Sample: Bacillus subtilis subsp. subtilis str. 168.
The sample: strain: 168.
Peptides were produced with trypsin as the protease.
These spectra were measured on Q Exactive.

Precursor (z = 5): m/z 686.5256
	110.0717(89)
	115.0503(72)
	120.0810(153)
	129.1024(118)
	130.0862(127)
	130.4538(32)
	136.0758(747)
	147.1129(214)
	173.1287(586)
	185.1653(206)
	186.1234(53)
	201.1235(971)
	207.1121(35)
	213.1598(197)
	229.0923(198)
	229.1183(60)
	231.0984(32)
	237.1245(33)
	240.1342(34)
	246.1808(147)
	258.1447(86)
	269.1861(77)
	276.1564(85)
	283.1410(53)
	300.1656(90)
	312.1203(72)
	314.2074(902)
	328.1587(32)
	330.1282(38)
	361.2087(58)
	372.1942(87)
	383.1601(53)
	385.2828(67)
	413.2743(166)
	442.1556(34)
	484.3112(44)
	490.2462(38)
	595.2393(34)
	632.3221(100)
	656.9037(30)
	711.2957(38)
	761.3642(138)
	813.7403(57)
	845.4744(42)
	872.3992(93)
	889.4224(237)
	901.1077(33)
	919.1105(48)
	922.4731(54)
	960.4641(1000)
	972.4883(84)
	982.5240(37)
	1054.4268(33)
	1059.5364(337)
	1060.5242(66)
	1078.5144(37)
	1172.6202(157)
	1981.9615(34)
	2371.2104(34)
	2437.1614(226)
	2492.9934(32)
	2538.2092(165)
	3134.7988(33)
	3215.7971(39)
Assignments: [(136.08, "imm Y"), (2437.16, "y22"), (147.11, "y1"), (229.09, "b3"), (2538.21, "y23"), (120.08, "imm F"), (130.09, "y1-17"), (129.10, "y1-18"), (300.17, "a4"), (110.07, "imm H"), (258.14, "y2-18"), (276.16, "y2"), (115.05, "b2"), (312.12, "internal EEA-18"), (845.47, "y7"), (330.13, "internal EEA"), (711.30, "b8-17"), (982.52, "y8"), (901.11, "y24^3"), (328.16, "b4")]
Possible peptides:
  GGNVEEAAYTGDGEHVNSDFLNGLHKQEAIEK (90%)
Elemental formula: C146H222N42O54; Monoisotopic mass: 3427.5917 Da; Error: -0.0 ppm; Explained intensity: 29%; Bonds covered: 10 of 31; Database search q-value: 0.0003; Protein match: Leucine--tRNA ligase (leuS, P36430); Location: 362-393; Organism: Bacillus subtilis; Observed mass: 3427.592 Da; Residues the ladder does not order: E5-A8, G11-L24, K26-I30